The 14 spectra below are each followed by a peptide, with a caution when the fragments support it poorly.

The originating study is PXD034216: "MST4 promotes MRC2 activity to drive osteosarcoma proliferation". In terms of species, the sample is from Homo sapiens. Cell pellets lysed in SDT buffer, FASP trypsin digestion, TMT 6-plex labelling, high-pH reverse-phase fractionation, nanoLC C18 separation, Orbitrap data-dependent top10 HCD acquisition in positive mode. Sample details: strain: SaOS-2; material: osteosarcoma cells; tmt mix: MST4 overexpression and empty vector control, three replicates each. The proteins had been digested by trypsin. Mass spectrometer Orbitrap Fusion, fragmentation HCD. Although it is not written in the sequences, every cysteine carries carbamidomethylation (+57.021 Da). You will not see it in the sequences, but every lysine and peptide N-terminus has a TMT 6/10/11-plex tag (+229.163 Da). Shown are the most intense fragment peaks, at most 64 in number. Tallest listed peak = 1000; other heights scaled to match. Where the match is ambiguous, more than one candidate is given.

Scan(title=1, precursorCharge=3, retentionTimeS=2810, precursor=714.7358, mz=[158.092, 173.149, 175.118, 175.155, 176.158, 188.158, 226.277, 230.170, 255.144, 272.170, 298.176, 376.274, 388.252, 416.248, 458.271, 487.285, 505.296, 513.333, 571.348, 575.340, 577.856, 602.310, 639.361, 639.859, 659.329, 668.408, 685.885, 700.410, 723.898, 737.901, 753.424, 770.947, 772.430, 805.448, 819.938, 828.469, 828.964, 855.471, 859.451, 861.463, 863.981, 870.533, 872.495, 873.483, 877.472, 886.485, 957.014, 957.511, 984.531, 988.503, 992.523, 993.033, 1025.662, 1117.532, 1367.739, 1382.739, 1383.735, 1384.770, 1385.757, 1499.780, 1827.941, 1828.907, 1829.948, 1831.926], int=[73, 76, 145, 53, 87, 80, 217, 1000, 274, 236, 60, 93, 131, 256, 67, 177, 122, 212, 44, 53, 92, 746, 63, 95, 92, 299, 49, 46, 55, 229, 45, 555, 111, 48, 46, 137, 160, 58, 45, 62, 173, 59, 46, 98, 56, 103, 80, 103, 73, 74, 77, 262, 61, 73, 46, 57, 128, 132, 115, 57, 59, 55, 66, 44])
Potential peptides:
- WAN[Deamidated]GLSEEKPLSVPR | 99%
Bond coverage: 14 of 14
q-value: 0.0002
Taxon: Homo sapiens
Order not fixed by the main ion series: none
Fragment ions: 175.118 (y1), 272.170 (y2), 458.271 (y4), 571.348 (y5), 668.408 (y6), 1025.662 (y7), 513.333 (y7 2+), 577.856 (y8 2+), 685.885 (y10 2+), 770.947 (y12 2+), 828.469 (y13 2+), 863.981 (y14 2+), 416.248 (b1), 487.285 (b2), 602.310 (b3), 659.329 (b4), 772.430 (b5), 859.451 (b6), 988.503 (b7), 1117.532 (b8), 737.901 (b9 2+), 886.485 (b12 2+), 984.531 (b14 2+), 158.092 (y1-NH3), 255.144 (y2-NH3), 819.938 (y13-NH3 2+), 855.471 (y14-NH3 2+), 877.472 (b12-H2O 2+), 388.252 (a1), 298.176 (int PLS), 230.170 (tag ion), 828.964 (y13 2+ 13C)

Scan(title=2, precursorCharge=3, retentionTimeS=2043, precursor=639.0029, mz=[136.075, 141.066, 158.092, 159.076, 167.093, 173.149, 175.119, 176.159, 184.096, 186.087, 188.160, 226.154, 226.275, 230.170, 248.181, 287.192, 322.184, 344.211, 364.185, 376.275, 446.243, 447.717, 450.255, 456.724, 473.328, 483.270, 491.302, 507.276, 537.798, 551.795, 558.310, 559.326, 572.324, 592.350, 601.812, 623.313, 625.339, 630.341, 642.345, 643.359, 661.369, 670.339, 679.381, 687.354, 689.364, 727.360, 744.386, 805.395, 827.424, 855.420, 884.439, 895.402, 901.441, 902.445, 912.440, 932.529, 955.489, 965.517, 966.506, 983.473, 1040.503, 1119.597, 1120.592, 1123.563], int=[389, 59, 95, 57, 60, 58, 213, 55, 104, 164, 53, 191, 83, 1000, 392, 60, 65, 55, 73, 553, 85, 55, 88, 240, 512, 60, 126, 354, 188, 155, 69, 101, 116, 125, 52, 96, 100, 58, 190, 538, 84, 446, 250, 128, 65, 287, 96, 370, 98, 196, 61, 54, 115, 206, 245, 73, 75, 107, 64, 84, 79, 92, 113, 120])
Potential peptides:
- GYGYGQGAGT[Dehydrated]LSTDK | 85%
Bond coverage: 13 of 14
Taxon: Homo sapiens
Order not fixed by the main ion series: T10-L11
Fragment ions: 376.275 (y1), 491.302 (y2), 592.350 (y3), 679.381 (y4), 932.529 (y7), 287.192 (b1), 450.255 (b2), 507.276 (b3), 670.339 (b4), 727.360 (b5), 855.420 (b6), 912.440 (b7), 983.473 (b8), 1040.503 (b9), 661.369 (y4-H2O), 642.345 (a4), 827.424 (a6), 955.489 (a8), 186.087 (int GAG), 136.075 (immonium Y), 230.170 (tag ion)

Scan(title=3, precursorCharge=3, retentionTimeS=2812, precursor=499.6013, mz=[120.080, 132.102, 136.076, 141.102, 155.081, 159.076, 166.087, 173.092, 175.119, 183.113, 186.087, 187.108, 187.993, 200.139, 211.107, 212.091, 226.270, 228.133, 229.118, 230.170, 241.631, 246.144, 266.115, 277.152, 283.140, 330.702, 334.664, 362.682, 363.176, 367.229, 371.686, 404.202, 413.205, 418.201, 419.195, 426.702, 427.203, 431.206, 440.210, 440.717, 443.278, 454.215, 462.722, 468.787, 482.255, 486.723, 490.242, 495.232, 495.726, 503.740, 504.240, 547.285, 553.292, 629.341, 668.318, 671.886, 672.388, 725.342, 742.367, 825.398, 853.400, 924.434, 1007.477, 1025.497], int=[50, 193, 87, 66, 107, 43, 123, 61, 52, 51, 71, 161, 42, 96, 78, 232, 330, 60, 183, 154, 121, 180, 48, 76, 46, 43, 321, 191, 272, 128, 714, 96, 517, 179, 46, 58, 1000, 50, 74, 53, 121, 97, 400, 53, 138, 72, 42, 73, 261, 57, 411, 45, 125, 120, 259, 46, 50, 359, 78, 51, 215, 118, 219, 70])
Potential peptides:
- HDADGQATLLNL | 99%
Bond coverage: 9 of 11
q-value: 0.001
Taxon: Homo sapiens
Peptide ends: one end was not made by the enzyme
Order not fixed by the main ion series: T8-L10
Fragment ions: 132.102 (y1), 246.144 (y2), 367.229 (b1), 482.255 (b2), 241.631 (b2 2+), 553.292 (b3), 277.152 (b3 2+), 668.318 (b4), 334.664 (b4 2+), 725.342 (b5), 363.176 (b5 2+), 853.400 (b6), 427.203 (b6 2+), 924.434 (b7), 462.722 (b7 2+), 228.133 (y2-H2O), 229.118 (y2-NH3), 418.201 (b6-H2O 2+), 454.215 (b7-NH3 2+), 1007.477 (b8-H2O), 504.240 (b8-H2O 2+), 155.081 (int AT-H2O), 173.092 (int AT), 186.087 (int GQ), 230.170 (tag ion)

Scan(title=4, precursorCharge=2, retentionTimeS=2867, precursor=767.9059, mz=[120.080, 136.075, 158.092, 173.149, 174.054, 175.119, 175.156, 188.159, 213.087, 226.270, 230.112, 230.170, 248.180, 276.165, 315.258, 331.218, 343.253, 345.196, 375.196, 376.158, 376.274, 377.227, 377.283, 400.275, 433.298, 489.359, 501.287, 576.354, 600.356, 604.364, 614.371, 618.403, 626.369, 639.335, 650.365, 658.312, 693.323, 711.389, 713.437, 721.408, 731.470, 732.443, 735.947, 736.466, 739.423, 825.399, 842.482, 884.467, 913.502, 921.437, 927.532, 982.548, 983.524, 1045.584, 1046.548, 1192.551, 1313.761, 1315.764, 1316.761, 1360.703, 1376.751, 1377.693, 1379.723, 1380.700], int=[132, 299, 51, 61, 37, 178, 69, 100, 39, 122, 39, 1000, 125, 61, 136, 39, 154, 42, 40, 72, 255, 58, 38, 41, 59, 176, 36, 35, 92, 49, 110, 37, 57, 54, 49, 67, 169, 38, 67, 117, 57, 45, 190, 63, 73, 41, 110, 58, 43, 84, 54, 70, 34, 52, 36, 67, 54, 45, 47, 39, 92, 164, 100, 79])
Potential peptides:
- LGVDLDAQTW[Dioxidation]R | 90%
Bond coverage: 6 of 10
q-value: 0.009
Taxon: Homo sapiens
Order not fixed by the main ion series: V3-D4, L5-D6, Q8-W10
Fragment ions: 175.119 (y1), 693.323 (y5), 921.437 (y7), 1192.551 (y10), 343.253 (b1), 400.275 (b2), 614.371 (b4), 842.482 (b6), 913.502 (b7), 1360.703 (b10), 158.092 (y1-NH3), 376.158 (y2-NH3), 315.258 (a1), 230.170 (tag ion)

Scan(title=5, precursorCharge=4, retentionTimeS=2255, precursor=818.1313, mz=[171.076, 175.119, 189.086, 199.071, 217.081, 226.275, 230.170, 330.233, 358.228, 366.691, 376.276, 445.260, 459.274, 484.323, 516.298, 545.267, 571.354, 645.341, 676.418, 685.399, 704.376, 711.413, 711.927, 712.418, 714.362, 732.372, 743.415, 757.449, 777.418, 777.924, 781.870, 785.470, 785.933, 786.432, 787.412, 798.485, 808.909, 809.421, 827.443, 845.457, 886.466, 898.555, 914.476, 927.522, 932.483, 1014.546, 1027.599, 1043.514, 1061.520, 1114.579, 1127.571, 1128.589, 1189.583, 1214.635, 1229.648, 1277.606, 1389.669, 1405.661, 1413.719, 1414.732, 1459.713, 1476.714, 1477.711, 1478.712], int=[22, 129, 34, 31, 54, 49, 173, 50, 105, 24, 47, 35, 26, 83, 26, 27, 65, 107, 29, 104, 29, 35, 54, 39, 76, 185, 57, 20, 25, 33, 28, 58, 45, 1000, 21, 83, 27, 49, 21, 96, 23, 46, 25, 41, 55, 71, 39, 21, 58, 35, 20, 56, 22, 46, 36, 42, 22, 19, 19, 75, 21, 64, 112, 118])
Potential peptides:
- TQGESISEQGSTDNESCTNSELNSPLVR isolated at M+1 | 98%
Bond coverage: 19 of 27
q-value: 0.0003
Taxon: Homo sapiens
Order not fixed by the main ion series: T1-Q2, G10-E15, P25-V27
Fragment ions: 175.119 (y1), 484.323 (y4), 571.354 (y5), 685.399 (y6), 798.485 (y7), 927.522 (y8), 1014.546 (y9), 1128.589 (y10), 1229.648 (y11), 1389.669 (y12), 1476.714 (y13), 459.274 (b2), 516.298 (b3), 645.341 (b4), 732.372 (b5), 845.457 (b6), 932.483 (b7), 1061.520 (b8), 1189.583 (b9), 714.362 (b5-H2O), 827.443 (b6-H2O), 914.476 (b7-H2O), 1043.514 (b8-H2O), 704.376 (a5), 230.170 (tag ion), 1477.711 (y13 13C), 1478.712 (y13 13C2)

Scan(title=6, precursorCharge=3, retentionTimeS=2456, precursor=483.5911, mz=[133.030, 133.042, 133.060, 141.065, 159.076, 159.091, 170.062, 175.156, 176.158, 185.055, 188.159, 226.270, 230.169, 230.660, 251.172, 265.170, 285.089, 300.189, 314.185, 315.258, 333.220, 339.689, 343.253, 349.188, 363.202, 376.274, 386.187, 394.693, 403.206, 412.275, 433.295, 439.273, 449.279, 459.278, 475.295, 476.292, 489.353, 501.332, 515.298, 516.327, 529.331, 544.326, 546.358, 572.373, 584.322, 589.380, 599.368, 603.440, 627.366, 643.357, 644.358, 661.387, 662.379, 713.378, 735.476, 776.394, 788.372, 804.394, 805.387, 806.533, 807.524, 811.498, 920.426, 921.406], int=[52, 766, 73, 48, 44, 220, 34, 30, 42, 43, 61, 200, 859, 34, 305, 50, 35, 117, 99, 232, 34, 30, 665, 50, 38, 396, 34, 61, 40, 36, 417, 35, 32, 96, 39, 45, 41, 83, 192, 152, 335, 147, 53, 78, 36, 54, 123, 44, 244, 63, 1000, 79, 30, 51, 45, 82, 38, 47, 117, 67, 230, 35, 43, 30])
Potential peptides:
- LWDCET[Dehydrated]GK | 90%
Bond coverage: 7 of 7
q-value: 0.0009
Taxon: Homo sapiens
Order not fixed by the main ion series: none
Fragment ions: 376.274 (y1), 433.295 (y2), 516.327 (y3), 403.206 (y5 2+), 920.426 (y6), 343.253 (b1), 529.331 (b2), 644.358 (b3), 804.394 (b4), 627.366 (y4-H2O), 314.185 (y4-H2O 2+), 788.372 (y5-NH3), 394.693 (y5-NH3 2+), 315.258 (a1), 501.332 (a2), 776.394 (a4), 141.065 (int T[Dehydrated]G), 133.042 (immonium C(cam)), 159.091 (immonium W), 230.169 (tag ion)

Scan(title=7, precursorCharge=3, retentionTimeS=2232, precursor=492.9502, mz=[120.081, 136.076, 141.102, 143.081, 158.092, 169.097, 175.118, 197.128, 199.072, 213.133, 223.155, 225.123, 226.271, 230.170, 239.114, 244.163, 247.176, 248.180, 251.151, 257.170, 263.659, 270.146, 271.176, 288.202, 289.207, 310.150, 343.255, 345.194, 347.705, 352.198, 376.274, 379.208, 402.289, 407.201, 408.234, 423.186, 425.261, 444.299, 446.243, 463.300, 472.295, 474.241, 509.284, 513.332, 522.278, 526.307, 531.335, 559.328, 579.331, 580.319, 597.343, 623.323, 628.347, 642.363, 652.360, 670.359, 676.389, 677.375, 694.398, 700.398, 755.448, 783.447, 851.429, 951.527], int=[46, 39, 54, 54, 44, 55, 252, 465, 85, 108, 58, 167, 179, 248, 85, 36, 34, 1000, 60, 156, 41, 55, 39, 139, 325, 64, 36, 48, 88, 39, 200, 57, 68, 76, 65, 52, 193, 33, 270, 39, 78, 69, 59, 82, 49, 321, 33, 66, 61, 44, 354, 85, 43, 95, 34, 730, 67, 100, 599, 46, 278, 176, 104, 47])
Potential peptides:
- Q[Ammonia-loss]LESLPATHIR | 70%
Fragment ions: 175.118 (y1), 288.202 (y2), 425.261 (y3), 213.133 (y3 2+), 526.307 (y4), 263.659 (y4 2+), 597.343 (y5), 694.398 (y6), 347.705 (y6 2+), 670.359 (b4), 783.447 (b5), 951.527 (b7), 158.092 (y1-NH3), 271.176 (y2-NH3), 408.234 (y3-NH3), 509.284 (y4-NH3), 579.331 (y5-H2O), 580.319 (y5-NH3), 676.389 (y6-H2O), 677.375 (y6-NH3), 642.363 (a4), 755.448 (a5), 141.102 (int PA-CO), 169.097 (int PA), 223.155 (int HI-CO), 239.114 (int TH), 251.151 (int HI), 270.146 (int PAT), 310.150 (int ATH), 352.198 (int THI), 407.201 (int PATH), 230.170 (tag ion)

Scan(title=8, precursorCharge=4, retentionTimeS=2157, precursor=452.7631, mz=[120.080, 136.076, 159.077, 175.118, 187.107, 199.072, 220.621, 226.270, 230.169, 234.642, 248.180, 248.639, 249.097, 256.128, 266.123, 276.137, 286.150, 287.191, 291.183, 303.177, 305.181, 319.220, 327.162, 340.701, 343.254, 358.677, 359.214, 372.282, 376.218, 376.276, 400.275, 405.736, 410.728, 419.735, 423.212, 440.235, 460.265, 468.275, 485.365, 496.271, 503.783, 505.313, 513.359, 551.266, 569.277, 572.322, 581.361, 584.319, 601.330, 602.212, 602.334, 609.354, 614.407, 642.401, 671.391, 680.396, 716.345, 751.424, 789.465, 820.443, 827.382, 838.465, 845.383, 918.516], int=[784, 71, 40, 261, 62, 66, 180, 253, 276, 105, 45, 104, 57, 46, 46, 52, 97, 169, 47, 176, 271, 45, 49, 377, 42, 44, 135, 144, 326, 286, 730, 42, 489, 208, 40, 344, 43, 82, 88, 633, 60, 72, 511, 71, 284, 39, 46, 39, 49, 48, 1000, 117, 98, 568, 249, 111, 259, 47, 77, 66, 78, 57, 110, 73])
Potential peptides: unassigned

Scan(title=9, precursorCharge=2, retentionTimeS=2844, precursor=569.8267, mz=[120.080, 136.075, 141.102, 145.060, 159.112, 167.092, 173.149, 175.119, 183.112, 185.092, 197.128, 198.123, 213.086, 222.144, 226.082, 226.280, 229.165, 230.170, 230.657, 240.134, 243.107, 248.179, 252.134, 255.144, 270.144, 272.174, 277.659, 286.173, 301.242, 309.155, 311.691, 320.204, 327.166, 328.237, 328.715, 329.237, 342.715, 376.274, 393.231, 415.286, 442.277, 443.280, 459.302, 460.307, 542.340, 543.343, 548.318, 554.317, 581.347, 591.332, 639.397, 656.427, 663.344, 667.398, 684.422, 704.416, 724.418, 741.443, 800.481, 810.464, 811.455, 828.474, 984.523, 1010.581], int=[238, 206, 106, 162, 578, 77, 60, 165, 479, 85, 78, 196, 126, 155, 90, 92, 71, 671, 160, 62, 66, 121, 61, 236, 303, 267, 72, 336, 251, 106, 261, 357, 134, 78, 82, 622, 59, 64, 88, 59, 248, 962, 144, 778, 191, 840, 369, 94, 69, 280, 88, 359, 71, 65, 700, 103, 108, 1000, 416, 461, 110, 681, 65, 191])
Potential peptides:
- VFN[Deamidated]LYPR | 99%
Bond coverage: 6 of 6
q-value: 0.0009
Taxon: Homo sapiens
Order not fixed by the main ion series: none
Fragment ions: 175.119 (y1), 272.174 (y2), 548.318 (y4), 663.344 (y5), 329.237 (b1), 591.332 (b3), 704.416 (b4), 255.144 (y2-NH3), 301.242 (a1), 120.080 (immonium F), 136.075 (immonium Y), 230.170 (tag ion)

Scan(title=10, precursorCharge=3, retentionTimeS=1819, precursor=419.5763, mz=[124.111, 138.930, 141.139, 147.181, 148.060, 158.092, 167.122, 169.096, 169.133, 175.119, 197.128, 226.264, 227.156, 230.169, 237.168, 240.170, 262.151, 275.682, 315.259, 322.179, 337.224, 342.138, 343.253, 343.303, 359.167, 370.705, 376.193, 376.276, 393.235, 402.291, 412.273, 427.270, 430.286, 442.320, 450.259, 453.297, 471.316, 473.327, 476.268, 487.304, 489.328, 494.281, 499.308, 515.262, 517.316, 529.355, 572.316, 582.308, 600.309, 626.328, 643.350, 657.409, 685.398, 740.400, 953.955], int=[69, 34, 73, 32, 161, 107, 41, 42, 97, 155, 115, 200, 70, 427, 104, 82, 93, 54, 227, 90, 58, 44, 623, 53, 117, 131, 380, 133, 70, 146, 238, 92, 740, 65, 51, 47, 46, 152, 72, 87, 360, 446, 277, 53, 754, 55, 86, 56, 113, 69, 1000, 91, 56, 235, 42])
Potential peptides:
- LSSPAT[Dehydrated]LNSR | 90%
Bond coverage: 8 of 9
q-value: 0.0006
Taxon: Sus scrofa
Order not fixed by the main ion series: T6-L7
Fragment ions: 175.119 (y1), 262.151 (y2), 376.193 (y3), 572.316 (y5), 643.350 (y6), 322.179 (y6 2+), 740.400 (y7), 370.705 (y7 2+), 343.253 (b1), 430.286 (b2), 517.316 (b3), 158.092 (y1-NH3), 359.167 (y3-NH3), 626.328 (y6-NH3), 412.273 (b2-H2O), 499.308 (b3-H2O), 315.259 (a1), 402.291 (a2), 169.096 (int PA), 169.133 (int T[Dehydrated]L-CO), 197.128 (int T[Dehydrated]L), 230.169 (tag ion)

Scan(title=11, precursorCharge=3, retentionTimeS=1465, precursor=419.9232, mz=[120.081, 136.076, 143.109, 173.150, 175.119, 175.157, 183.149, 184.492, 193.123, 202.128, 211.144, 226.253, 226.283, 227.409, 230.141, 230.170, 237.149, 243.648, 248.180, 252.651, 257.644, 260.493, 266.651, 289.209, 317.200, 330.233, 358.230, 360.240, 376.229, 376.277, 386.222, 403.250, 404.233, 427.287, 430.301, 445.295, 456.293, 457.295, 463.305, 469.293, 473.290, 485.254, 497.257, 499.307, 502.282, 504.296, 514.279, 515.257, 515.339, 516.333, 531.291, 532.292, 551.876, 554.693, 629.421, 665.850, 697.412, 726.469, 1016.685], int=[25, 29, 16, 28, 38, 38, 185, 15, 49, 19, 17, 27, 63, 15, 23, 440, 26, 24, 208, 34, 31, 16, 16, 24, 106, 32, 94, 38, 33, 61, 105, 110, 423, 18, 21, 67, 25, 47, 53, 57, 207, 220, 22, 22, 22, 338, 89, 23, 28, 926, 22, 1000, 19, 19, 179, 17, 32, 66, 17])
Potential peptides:
- SSQPLAS[Dehydrated]K | 90%
Bond coverage: 7 of 7
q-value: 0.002
Taxon: Homo sapiens
Order not fixed by the main ion series: none
Fragment ions: 376.277 (y1), 445.295 (y2), 516.333 (y3), 629.421 (y4), 726.469 (y5), 317.200 (b1), 404.233 (b2), 532.292 (b3), 427.287 (y2-H2O), 499.307 (y3-NH3), 386.222 (b2-H2O), 514.279 (b3-H2O), 515.257 (b3-NH3), 289.209 (a1), 504.296 (a3), 183.149 (int PL-CO), 211.144 (int PL), 230.170 (tag ion)

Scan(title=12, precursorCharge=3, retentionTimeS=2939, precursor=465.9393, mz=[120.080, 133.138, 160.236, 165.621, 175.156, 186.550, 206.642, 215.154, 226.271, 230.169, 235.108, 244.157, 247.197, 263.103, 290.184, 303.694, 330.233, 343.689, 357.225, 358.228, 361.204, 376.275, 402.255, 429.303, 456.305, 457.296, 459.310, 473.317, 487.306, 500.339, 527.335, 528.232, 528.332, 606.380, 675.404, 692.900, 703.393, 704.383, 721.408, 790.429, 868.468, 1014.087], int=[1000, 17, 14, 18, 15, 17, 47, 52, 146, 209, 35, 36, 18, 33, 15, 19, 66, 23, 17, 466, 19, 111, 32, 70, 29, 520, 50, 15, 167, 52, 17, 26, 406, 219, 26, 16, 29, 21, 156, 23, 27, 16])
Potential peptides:
- QVAFDFT[Dehydrated]K | 90%
Bond coverage: 7 of 7
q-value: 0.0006
Taxon: Homo sapiens
Order not fixed by the main ion series: none
Fragment ions: 376.275 (y1), 459.310 (y2), 606.380 (y3), 303.694 (y3 2+), 721.408 (y4), 361.204 (y4 2+), 868.468 (y5), 358.228 (b1), 457.296 (b2), 528.332 (b3), 675.404 (b4), 790.429 (b5), 703.393 (y4-H2O), 704.383 (y4-NH3), 330.233 (a1), 429.303 (a2), 500.339 (a3), 235.108 (int FD-CO), 263.103 (int FD), 120.080 (immonium F), 230.169 (tag ion)

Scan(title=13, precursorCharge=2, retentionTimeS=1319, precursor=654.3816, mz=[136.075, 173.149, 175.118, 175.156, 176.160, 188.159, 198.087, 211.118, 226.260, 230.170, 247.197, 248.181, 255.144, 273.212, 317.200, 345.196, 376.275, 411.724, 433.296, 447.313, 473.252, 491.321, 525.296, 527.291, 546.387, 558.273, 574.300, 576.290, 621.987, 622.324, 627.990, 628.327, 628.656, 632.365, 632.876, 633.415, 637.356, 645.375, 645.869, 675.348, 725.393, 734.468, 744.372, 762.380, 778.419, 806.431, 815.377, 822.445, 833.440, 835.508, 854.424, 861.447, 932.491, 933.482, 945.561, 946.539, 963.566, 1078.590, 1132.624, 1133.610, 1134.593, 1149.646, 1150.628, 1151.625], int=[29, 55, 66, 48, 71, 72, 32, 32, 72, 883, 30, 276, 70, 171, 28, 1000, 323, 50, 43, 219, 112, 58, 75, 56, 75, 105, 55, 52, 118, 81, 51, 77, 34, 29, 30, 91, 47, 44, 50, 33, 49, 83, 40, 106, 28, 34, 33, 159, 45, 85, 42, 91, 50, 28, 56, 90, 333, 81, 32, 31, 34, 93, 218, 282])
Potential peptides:
- N[Deamidated]QTTSVAK | 99%
Bond coverage: 7 of 7
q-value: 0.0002
Taxon: Homo sapiens
Order not fixed by the main ion series: none
Fragment ions: 376.275 (y1), 447.313 (y2), 546.387 (y3), 633.415 (y4), 734.468 (y5), 835.508 (y6), 963.566 (y7), 345.196 (b1), 473.252 (b2), 574.300 (b3), 675.348 (b4), 762.380 (b5), 861.447 (b6), 932.491 (b7), 945.561 (y7-H2O), 946.539 (y7-NH3), 744.372 (b5-H2O), 317.200 (a1), 645.375 (parent-H2O 2+), 645.869 (parent-NH3 2+), 230.170 (tag ion)

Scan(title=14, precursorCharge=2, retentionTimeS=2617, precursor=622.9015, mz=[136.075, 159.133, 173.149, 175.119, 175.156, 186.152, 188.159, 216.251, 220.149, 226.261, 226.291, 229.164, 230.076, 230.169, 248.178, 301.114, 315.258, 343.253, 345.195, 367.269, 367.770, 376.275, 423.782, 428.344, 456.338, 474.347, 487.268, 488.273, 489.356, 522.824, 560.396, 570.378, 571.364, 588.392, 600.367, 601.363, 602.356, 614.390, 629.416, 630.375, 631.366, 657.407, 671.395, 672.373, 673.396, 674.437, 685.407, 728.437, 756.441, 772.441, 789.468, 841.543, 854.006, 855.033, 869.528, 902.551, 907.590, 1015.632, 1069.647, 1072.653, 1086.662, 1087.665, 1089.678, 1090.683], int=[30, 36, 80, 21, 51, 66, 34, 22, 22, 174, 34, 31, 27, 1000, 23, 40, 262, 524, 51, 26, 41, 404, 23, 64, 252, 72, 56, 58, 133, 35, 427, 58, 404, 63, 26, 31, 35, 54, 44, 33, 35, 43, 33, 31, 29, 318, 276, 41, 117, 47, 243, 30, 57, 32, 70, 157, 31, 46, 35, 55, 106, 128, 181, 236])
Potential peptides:
- LLN[Deamidated]NAIK | 70%
- LIN[Deamidated]NAIK | 25%
Fragment ions (first sequence): 376.275 (y1), 489.356 (y2), 560.396 (y3), 674.437 (y4), 789.468 (y5), 902.551 (y6), 343.253 (b1), 456.338 (b2), 571.364 (b3), 685.407 (b4), 756.441 (b5), 869.528 (b6), 657.407 (y4-NH3), 772.441 (y5-NH3), 315.258 (a1), 428.344 (a2), 614.390 (parent-NH3 2+), 230.076 (int N[Deamidated]N), 301.114 (int N[Deamidated]NA), 230.169 (tag ion)